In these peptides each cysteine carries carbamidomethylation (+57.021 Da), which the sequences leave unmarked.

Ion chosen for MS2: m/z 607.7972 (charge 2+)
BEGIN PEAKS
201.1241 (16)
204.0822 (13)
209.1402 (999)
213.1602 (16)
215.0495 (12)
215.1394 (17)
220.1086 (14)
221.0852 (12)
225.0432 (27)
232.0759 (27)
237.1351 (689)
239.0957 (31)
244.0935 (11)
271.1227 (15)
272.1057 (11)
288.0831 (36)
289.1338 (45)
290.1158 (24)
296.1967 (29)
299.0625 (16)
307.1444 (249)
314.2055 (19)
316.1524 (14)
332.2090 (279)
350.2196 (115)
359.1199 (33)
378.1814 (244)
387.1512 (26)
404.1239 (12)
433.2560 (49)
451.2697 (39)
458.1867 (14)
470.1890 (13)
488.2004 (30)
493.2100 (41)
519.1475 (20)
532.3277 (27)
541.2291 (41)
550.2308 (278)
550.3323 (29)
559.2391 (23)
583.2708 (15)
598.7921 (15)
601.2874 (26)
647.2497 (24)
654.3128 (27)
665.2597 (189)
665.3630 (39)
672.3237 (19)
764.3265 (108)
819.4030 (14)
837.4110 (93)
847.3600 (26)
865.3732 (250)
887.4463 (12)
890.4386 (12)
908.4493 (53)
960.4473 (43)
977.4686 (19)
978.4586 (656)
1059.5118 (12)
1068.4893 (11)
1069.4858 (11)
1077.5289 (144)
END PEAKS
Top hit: HVITVN[Deamidated]GDACK
Conf.: 0.99
Also possible: none
Elemental formula: C50H83N15O18S | Intensity explained: 93% | Bonds covered: 10 of 10 | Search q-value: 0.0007 | Observed mass: 1213.580 Da
Fragment matches:
y2: 307.1444
y3: 378.1814
y4: 493.2100
y5: 550.2308
y6: 665.2597
y7: 764.3265
y8: 865.3732
y9: 978.4586
y10: 1077.5289
b2: 237.1351
b3: 350.2196
b4: 451.2697
b5: 550.3323
b6: 665.3630
b8: 837.4110
b9: 908.4493
b10: 1068.4893
y2-H2O: 289.1338
y2-NH3: 290.1158
y6-H2O: 647.2497
y8-H2O: 847.3600
y9-H2O: 960.4473
y10-H2O: 1059.5118
b3-H2O: 332.2090
b4-H2O: 433.2560
b5-H2O: 532.3277
b8-H2O: 819.4030
b9-H2O: 890.4386
a2: 209.1402
p-H2O²⁺: 598.7921
TV internal: 201.1241
AC-CO internal: 204.0822
VI internal: 213.1602
IT internal: 215.1394
AC internal: 232.0759
GDA internal: 244.0935
N[Deamidated]GD internal: 288.0831
VIT-H2O internal: 296.1967
VIT internal: 314.2055
TVN[Deamidated] internal: 316.1524
N[Deamidated]GDA internal: 359.1199
VN[Deamidated]GD internal: 387.1512
GDAC internal: 404.1239
b10 iso1: 1069.4858

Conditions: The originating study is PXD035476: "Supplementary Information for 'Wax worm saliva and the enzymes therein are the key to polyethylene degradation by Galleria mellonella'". The sample under study is from Galleria mellonella. Experimental condition: material: saliva; time: larva; medium: beeswax. The proteins were cleaved with trypsin. Mass spectrometer used: Q Exactive HF.